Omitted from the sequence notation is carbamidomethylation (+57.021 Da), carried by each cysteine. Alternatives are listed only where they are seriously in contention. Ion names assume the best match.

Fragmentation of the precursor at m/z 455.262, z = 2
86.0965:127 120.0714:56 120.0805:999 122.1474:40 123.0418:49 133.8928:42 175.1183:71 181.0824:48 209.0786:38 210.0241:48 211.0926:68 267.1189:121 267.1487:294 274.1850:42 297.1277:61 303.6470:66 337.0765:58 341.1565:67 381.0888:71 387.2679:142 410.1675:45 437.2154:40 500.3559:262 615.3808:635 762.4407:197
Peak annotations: 86.0965 immonium L/I, 120.0805 immonium F, 175.1183 y1+, 267.1487 a2+, 274.1850 y2+, 387.2679 y3+, 410.1675 b3+, 500.3559 y4+, 615.3808 y5+, 762.4407 y6+
Top candidate: FFDLLVR
Assignment confidence: 0.99
Next best: none found
Mods: none
Explained intensity: 76%
Source protein: 2-isopropylmalate synthase (leuA, A0A9R0P722)
Location: 58-64
Species: Amycolatopsis mediterranei
Precursor neutral mass: 908.509 Da
Order not shown by the fragments: none

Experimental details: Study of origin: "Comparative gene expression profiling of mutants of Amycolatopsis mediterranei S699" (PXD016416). The sample was obtained from Amycolatopsis mediterranei S699. Sample conditions: material: cells. Digestion protease: trypsin. Spectra were acquired on Q Exactive.